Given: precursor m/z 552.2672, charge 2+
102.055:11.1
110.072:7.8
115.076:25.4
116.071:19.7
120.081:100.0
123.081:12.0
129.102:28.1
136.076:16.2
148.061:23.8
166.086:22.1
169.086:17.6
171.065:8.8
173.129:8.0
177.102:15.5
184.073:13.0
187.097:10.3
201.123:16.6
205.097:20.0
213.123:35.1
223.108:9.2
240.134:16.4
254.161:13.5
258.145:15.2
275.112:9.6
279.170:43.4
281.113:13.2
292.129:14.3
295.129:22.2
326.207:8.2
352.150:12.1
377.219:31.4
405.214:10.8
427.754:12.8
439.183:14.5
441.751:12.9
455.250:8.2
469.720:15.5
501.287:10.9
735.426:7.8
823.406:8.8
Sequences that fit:
- ERHLSAEDF: 70%
Neutral mass: 1102.520 Da
Assigned peaks:
120.081	Imm-F
166.086	y1
469.720	b8(2+)
281.113	y2
102.055	a1
823.406	b7
110.072	Imm-H

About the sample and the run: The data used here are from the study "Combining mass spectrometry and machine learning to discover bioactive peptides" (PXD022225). Sample organism: Mus musculus. Recorded for this sample: material: brain; strain: C57BL/KS; genotype: Lepr db/+; health: lean control; time: age 15 weeks. There was no protease digestion in this experiment. Dissociation method: HCD.